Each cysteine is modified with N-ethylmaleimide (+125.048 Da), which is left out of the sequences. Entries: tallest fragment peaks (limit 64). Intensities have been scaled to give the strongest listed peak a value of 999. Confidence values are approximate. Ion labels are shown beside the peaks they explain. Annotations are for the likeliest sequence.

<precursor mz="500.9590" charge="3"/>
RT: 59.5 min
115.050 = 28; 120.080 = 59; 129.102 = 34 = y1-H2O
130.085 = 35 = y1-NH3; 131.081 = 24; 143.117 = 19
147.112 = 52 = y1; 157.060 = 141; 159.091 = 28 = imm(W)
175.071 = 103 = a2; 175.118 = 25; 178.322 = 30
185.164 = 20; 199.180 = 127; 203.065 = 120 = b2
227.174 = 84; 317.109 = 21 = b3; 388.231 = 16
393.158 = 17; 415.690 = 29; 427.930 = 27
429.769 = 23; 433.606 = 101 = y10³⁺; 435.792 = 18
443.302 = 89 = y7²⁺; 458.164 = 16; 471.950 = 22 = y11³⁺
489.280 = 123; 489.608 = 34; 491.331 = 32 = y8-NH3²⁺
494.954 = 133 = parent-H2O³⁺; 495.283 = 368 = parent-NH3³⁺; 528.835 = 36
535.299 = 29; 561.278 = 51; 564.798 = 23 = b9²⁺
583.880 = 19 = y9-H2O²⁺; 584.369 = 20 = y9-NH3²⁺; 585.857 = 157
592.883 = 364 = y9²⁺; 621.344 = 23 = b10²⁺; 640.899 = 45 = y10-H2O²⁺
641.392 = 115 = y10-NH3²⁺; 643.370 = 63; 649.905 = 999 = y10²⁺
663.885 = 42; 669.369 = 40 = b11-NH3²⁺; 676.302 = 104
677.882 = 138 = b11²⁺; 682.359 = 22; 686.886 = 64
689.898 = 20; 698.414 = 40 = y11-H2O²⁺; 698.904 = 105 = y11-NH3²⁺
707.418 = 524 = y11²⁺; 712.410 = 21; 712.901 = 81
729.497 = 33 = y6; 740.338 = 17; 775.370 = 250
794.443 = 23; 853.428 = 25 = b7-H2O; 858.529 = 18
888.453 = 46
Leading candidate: SDNWLRVTRILK (99%)
PTMs: none
Theoretical neutral mass: 1499.8572 Da
Mass error: -1.4 ppm
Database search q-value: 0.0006
Protein: BY PROTMAP: gi|472586502|gb|EMS24021.1| opioid growth factor receptor-like protein [Rhodosporidium toruloides NP11] gi|647397906|emb|CDR41317.1| RHTO0S06e00650g1_1 [Rhodosporidium toruloides] (FGENESH: predicted gene_2.27, A0A0K3C8P3)
Position in protein: 172-183
Taxon: Rhodotorula toruloides
Residues the ladder does not order: W4-L5, V7-R9
Apparently also in the isolation window: LLVDAWER (2+), giving y1 175.12, b2 227.17, y4 561.28, y5 676.30, y6 775.37, y7 888.45

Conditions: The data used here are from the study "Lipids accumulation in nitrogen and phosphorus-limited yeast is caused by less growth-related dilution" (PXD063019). Organisms in this study: Yarrowia lipolytica and Rhodotorula toruloides. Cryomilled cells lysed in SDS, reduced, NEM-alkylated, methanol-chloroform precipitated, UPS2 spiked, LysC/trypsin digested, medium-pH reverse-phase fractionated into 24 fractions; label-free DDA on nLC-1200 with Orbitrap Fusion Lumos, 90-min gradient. For digestion, trypsin was used. Fragmentation by HCD.